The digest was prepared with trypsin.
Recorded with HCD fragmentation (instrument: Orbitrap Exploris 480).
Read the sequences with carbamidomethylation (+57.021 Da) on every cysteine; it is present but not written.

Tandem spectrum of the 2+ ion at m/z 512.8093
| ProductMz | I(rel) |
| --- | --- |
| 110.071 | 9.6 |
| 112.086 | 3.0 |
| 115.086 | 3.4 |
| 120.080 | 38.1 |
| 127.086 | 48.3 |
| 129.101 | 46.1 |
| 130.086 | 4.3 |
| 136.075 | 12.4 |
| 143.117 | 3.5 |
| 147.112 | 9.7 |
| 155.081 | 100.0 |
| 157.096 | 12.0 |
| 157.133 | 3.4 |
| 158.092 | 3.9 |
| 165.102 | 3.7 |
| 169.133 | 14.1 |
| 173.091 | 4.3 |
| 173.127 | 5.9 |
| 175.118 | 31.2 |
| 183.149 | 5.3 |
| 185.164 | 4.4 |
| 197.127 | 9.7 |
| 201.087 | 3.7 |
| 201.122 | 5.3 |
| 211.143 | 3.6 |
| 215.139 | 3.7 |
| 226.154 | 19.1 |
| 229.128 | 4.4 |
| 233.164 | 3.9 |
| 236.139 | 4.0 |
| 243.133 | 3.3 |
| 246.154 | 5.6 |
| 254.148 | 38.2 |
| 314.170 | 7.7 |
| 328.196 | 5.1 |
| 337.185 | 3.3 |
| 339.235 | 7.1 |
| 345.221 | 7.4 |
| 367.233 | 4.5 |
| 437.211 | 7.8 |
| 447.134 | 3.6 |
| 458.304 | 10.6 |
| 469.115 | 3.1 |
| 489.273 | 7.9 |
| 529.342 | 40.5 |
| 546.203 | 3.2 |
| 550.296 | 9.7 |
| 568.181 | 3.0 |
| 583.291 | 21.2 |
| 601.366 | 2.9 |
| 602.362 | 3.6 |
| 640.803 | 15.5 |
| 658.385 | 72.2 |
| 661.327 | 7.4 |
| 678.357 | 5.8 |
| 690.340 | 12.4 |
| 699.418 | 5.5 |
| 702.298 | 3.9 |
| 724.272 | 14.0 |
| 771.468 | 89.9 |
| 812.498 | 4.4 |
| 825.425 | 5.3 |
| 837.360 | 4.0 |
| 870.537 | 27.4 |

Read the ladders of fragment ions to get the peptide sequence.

The precursor m/z of 512.8093 at charge 2+ translates to a neutral mass of 1023.604 Da.

y ladder (C-terminus first), start = water + proton (19.018):
y1 175.118: +156.100 = R
y2 246.154: +71.036 = A
y3 345.221: +99.067 = V
y4 458.304: +113.083 = L/I
y5 529.342: +71.038 = A
y6 658.385: +129.043 = E
y7 771.468: +113.083 = L/I
y8 870.537: +99.069 = V
Mass difference, last y ion to MH+: 154.07 = a mass that would fit G + P

Here is the b series, read from the N-terminus and starting from a proton (1.007):
b2 155.081: +154.074 = a mass that would fit G + P
b3 254.148: +99.067 = V
b4 367.233: +113.085 = L/I

What the steps support is <154.074>VLEALVAR; they leave the rest open. Leu and Ile weigh the same, so both are written L.

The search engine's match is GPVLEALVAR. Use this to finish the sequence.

The gap of 154.074 is GP, calculated 154.074.
The whole peptide comes to 1023.608 Da, against 1023.604 measured.

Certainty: confident, 99%
Marked peaks:
- 112.09: immonium R-NH3
- 127.09: a2
- 155.08: b2
- 158.09: y1-NH3
- 169.13: internal PV-CO
- 173.09: internal EA-CO
- 175.12: y1
- 197.13: internal PV
- 201.09: internal EA
- 215.14: internal LE-CO
- 226.15: a3
- 229.13: y2-NH3
- 236.14: b3-H2O
- 243.13: internal LE
- 246.15: y2
- 254.15: b3
- 314.17: internal LEA
- 328.20: y3-NH3
- 339.24: a4
- 345.22: y3
- 367.23: b4
- 458.30: y4
- 529.34: y5
- 658.39: y6
- 771.47: y7
- 870.54: y8